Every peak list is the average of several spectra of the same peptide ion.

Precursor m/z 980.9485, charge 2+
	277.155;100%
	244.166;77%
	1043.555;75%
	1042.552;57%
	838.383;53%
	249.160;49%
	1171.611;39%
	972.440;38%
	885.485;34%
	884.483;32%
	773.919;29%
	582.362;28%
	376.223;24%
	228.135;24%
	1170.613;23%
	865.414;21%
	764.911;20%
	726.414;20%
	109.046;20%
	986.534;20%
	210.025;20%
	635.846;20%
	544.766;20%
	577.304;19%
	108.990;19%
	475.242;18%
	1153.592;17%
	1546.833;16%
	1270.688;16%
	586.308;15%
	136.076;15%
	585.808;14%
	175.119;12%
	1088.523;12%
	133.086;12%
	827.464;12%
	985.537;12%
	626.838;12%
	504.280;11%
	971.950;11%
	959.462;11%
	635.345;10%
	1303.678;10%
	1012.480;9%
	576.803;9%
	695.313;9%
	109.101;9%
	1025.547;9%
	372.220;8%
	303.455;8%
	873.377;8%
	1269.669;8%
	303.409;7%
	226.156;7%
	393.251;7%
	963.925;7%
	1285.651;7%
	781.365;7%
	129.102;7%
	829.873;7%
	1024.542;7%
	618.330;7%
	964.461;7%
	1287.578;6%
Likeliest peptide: IGDNAWTDEQRAEWNR
P(correct): 90%
Competing matches: nothing close
Formula: C83H121N27O29
Calculated monoisotopic mass: 1959.8824 Da
Bonds covered: 5 of 15
Peak identities:
	277.155;100% <n/a>
	244.166;77% <n/a>
	1043.555;75% <n/a>
	1042.552;57% <n/a>
	838.383;53% <y13(2+)>
	249.160;49% <n/a>
	1171.611;39% <n/a>
	972.440;38% <prec-17(2+)>
	885.485;34% <n/a>
	884.483;32% <n/a>
	773.919;29% <n/a>
	582.362;28% <n/a>
	376.223;24% <n/a>
	228.135;24% <n/a>
	1170.613;23% <n/a>
	865.414;21% <n/a>
	764.911;20% <n/a>
	726.414;20% <n/a>
	109.046;20% <n/a>
	986.534;20% <n/a>
	210.025;20% <n/a>
	635.846;20% <n/a>
	544.766;20% <y8(2+)>
	577.304;19% <n/a>
	108.990;19% <n/a>
	475.242;18% <y3>
	1153.592;17% <n/a>
	1546.833;16% <n/a>
	1270.688;16% <n/a>
	586.308;15% <n/a>
	136.076;15% <n/a>
	585.808;14% <n/a>
	175.119;12% <y1>
	1088.523;12% <y8>
	133.086;12% <n/a>
	827.464;12% <n/a>
	985.537;12% <n/a>
	626.838;12% <n/a>
	504.280;11% <n/a>
	971.950;11% <prec-18(2+)>
	959.462;11% <n/a>
	635.345;10% <n/a>
	1303.678;10% <n/a>
	1012.480;9% <n/a>
	576.803;9% <n/a>
	695.313;9% <n/a>
	109.101;9% <n/a>
	1025.547;9% <n/a>
	372.220;8% <n/a>
	303.455;8% <n/a>
	873.377;8% <b8>
	1269.669;8% <n/a>
	303.409;7% <n/a>
	226.156;7% <n/a>
	393.251;7% <n/a>
	963.925;7% <n/a>
	1285.651;7% <n/a>
	781.365;7% <y12(2+)>
	129.102;7% <n/a>
	829.873;7% <y13-17(2+)>
	1024.542;7% <n/a>
	618.330;7% <n/a>
	964.461;7% <n/a>
	1287.578;6% <y10-17>

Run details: The material is from Escherichia coli. Fragmentation used: HCD.